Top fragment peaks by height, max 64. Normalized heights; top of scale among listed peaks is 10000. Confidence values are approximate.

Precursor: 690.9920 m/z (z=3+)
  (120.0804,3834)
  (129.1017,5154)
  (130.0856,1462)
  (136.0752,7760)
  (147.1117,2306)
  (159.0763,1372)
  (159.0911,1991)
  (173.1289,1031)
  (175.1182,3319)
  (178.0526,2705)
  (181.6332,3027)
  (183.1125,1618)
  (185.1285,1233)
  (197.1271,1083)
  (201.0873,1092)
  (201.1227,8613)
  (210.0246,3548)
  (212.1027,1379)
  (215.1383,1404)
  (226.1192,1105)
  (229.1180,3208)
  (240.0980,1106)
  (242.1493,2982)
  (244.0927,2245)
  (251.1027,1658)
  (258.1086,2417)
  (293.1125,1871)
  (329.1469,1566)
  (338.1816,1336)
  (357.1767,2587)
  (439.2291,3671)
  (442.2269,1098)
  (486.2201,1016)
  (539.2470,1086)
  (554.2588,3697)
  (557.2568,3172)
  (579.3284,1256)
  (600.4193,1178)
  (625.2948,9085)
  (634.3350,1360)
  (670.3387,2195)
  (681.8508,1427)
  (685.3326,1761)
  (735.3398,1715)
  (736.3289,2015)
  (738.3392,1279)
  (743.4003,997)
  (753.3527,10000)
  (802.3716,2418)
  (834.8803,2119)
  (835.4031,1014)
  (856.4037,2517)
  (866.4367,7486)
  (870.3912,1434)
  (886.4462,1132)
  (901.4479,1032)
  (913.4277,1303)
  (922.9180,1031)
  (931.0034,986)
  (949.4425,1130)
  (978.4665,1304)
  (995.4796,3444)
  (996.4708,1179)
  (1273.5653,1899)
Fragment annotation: 175.1182 y1 +R | 338.1816 y2 +Y | 439.2291 y3 +T | 554.2588 y4 +D | 625.2948 y5 +A | 753.3527 y6 +Q | 866.4367 y7 +L | 995.4796 y8 +E | 1273.5653 y10 +DY | 978.4665 y16(2+) | 229.1180 b2 +DL | 357.1767 b3 +Q | 486.2201 b4 +E | 557.2568 b5 +A | 670.3387 b6 +L | 913.4277 b8 +QD | 735.3398 y6-H2O | 736.3289 y6-NH3 | 539.2470 b5-H2O | 201.1227 a2 | 185.1285 int(AL) | 201.0873 int(EA) | 240.0980 int(QE-H2O) | 242.1493 int(LQ) | 244.0927 int(QD) | 258.1086 int(QE) | 293.1125 int(YE) | 329.1469 int(QEA) | 442.2269 int(LQEA) | 136.0752 imm. Y
Best match: DLQEALQDYELQADTYR
ID confidence: 0.99
Also possible: n/a
Modified residues: none; Calculated monoisotopic mass: 2069.9542 Da; Error: -0.0 ppm; Intensity explained: 61%; Bonds covered: 16 of 16; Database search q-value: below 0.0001; Protein match: Envoplakin (Evpl, Q9D952); Protein positions: 813-829; Order not shown by the fragments: none

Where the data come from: organism=Mus musculus. Recorded for this sample: material: keratinocytes; genotype: Cre-inducible TurboID-MAP3K1 transgenic. Enzyme: trypsin. Mass spectrometer: Orbitrap Eclipse. Fragmentation method: HCD.